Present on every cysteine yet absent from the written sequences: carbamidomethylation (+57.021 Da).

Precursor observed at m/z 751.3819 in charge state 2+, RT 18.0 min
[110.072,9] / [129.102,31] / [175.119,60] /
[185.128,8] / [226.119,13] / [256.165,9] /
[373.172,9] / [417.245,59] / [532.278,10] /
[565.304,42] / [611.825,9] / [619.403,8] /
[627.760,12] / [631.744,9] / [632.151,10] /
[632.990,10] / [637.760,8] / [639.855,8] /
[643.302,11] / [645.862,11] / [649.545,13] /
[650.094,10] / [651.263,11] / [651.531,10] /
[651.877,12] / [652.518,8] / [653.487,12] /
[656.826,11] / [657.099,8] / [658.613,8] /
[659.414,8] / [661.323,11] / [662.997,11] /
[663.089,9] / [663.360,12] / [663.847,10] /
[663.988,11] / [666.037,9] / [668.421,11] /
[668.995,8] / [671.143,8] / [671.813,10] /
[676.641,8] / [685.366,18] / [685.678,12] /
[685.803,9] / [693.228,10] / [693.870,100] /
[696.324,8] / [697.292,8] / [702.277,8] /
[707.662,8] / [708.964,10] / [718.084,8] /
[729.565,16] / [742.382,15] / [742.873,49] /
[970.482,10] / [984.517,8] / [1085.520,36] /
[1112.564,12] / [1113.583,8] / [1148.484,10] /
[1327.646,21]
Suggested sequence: DKEGAALREDLER
Certainty: very high, 98%
Modified residues: none; Formula: C61H104N20O24; Calculated mass: 1500.7532 Da; Backbone bonds with an ion: 6 of 12; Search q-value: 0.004; Protein match: FYVE and coiled-coil domain-containing protein 1 (FYCO1, Q9BQS8); Protein positions: 1078-1090; Species: Homo sapiens; Precursor neutral mass: 1500.749 Da; Residues whose order the peaks leave open: K2-E3, G4-R8, L11-E12
Fragment assignments:
y1	175.119
internal-AL	185.128
b2-H2O	226.119
internal-AAL	256.165
b3	373.172
y3	417.245
y4	532.278
y10++	565.304
y5-H2O	643.302
y5	661.323
y12++	693.870
prec-H2O++	742.382
prec-NH3++	742.873
y8-NH3	984.517
b10	1085.520
y10-NH3	1112.564
b12	1327.646

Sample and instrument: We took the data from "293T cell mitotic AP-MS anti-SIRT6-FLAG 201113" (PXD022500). This sample is of Homo sapiens origin. Paclitaxel-arrested 293T cells lysed, anti-FLAG immunoprecipitation, SDS-PAGE, in-gel tryptic digestion; nano-LC C18 120 min gradient, Q Exactive HF-X DDA, ion trap CID MS/MS; Sequest HT/Proteome Discoverer and SAINT scoring. Conditions of this sample: strain: HEK293T; material: cells; treatment: paclitaxel (mitotic arrest); time: mitosis; medium: DMEM with 10% fetal bovine serum; extract: anti-FLAG immunoprecipitation, in-gel digest. Proteins were proteolysed with trypsin. These are HCD spectra.